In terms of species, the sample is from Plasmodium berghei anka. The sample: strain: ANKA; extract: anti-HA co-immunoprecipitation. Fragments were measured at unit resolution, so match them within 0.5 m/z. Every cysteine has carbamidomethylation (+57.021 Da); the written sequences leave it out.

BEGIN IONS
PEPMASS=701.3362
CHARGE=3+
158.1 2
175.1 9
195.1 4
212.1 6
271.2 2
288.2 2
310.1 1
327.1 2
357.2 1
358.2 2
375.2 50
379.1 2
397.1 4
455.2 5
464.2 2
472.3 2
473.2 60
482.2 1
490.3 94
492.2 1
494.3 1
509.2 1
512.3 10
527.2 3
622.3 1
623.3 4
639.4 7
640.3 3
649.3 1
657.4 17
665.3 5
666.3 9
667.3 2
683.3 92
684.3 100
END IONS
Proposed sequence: none found
Precursor neutral mass: 2100.987 Da